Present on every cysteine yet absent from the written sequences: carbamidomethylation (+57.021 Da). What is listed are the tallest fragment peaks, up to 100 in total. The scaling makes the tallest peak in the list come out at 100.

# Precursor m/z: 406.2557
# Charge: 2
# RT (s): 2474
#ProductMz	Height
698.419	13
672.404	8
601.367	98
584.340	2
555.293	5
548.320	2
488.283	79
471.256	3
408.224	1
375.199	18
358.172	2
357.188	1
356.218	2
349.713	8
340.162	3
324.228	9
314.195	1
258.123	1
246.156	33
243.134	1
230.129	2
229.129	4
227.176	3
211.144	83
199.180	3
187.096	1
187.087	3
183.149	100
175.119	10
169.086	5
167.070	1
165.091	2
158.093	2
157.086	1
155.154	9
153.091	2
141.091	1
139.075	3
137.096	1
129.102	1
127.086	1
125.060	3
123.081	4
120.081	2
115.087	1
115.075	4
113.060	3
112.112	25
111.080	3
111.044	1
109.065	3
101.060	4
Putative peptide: IPLAELR [moderate, 75%]
Measured neutral mass: 810.497 Da
Peak annotations:
ion	m/z
y1	175.12
y4	488.28
y5	601.37
y6	698.42
y6^2+	349.71
b2	211.14
b3	324.23
y1-17	158.09
y4-17	471.26
y5-17	584.34
a2	183.15
int EL	243.13

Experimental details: Digested with trypsin. Spectra from Orbitrap Exploris 480, fragmentation method HCD.